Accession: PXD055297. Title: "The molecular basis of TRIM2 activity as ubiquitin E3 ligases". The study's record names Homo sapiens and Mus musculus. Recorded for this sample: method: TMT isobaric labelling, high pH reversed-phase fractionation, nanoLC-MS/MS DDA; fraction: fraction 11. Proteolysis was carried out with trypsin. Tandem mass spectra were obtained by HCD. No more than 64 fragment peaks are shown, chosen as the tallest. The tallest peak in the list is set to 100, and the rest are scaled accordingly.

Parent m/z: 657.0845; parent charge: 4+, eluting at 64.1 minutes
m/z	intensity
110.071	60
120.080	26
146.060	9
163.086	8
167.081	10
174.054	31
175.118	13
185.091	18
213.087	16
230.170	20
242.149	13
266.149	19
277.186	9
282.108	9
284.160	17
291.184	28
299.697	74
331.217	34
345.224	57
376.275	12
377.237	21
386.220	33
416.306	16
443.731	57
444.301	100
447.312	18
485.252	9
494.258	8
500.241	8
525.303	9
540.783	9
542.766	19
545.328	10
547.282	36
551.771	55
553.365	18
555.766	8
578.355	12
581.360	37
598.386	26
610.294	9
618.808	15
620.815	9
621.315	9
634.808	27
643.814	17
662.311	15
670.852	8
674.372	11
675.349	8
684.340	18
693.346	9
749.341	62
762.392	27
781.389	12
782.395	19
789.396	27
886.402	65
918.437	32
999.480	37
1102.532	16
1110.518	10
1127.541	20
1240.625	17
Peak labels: 175.118 -> y1 +R | 345.224 -> y3 +LG | 547.282 -> y5 +SD | 662.311 -> y6 +D | 749.341 -> y7 +S | 886.402 -> y8 +H | 999.480 -> y9 +L | 500.241 -> y9²⁺ | 1127.541 -> y10 +Q | 1240.625 -> y11 +L | 620.815 -> y11²⁺ | 762.392 -> y14²⁺ +PSV | 331.217 -> b1 +[TMT6plex]-T | 444.301 -> b2 +L | 581.360 -> b3 +H | 291.184 -> b3²⁺ | 386.220 -> b4²⁺ +W[Trp->Kynurenin] | 443.731 -> b5²⁺ +D | 494.258 -> b6²⁺ +T | 1102.532 -> b7 +D | 551.771 -> b7²⁺ | 643.814 -> b9²⁺ +PS | 693.346 -> b10²⁺ +V | 1110.518 -> y10-NH3 | 555.766 -> y10-NH3²⁺ | 485.252 -> b6-H2O²⁺ | 542.766 -> b7-H2O²⁺ | 634.808 -> b9-H2O²⁺ | 684.340 -> b10-H2O²⁺ | 416.306 -> a2 | 553.365 -> a3 | 167.081 -> PS-H2O internal | 185.091 -> PS internal | 213.087 -> DP internal | 242.149 -> LQ internal | 266.149 -> PSV-H2O internal | 284.160 -> PSV internal | 525.303 -> PSVLQ internal | 110.071 -> immonium H | 230.170 -> whole tag | 621.315 -> y11²⁺ isotope
Matches:
- [TMT6plex]-TLHW[Trp->Kynurenin]DTDPSVLQLHSDSDLGR 0.90
PTMs: a TMT 6/10/11-plex tag on the N-terminus and oxidation to kynurenine on W4
Chemical formula: C110[13C]4H178N31[15N]O39
Monoisotopic mass: 2624.3033 Da
Mass error: +2.1 ppm
Bond coverage: 17 of 20
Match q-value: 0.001
Neutral mass: 2624.309 Da